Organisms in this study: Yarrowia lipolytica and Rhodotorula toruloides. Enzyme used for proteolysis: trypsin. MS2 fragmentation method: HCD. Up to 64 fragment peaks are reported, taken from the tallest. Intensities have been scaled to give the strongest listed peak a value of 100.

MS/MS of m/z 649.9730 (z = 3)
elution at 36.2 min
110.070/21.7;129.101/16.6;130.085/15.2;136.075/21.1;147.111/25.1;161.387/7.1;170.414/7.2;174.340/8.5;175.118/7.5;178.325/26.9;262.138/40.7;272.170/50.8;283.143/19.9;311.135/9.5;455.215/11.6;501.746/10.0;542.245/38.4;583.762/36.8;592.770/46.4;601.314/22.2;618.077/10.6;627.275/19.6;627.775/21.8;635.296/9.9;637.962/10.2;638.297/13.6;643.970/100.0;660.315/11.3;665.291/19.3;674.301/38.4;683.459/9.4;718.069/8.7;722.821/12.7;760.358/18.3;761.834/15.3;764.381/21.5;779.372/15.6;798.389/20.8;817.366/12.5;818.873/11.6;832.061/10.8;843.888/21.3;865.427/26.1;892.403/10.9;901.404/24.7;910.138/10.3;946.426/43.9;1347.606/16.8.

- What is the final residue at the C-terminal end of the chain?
  It is lysine (K).

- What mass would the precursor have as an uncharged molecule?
  Mass (neutral) 1946.897 Da, computed as (m/z − 1.00728) × 3.

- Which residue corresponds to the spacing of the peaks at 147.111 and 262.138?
  It works out to 115.027, which fits aspartate (D) (residue mass 115.027).

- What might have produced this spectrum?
    REFPTEGEHTYPIEDK (near certain, 99%)

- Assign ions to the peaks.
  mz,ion
110.070,imm(H)
129.101,y1-H2O
130.085,y1-NH3
136.075,imm(Y)
147.111,y1
262.138,y2
455.215,int(PIED)
501.746,y8^2+
542.245,b9^2+
583.762,b10-H2O^2+
592.770,b10^2+
601.314,y5
643.970,precursor-H2O^3+
665.291,b11-H2O^2+
674.301,b11^2+
722.821,b12^2+
760.358,b6
764.381,y6
779.372,b13^2+
843.888,b14^2+
865.427,y7
892.403,b15-H2O^2+
901.404,b15^2+
946.426,b8
1347.606,b11

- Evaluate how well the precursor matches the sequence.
  theoretical_mz=649.9743; error=-2.0 ppm.

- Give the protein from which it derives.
  3-methyl-2-oxobutanoate hydroxymethyltransferase (FGENESH: predicted gene_1.69, A0A0K3C5U5, Rhodotorula toruloides), residues 394 to 409.

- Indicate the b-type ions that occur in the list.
  b6, b8, b9, b10, b11, b12, b13, b14 and b15.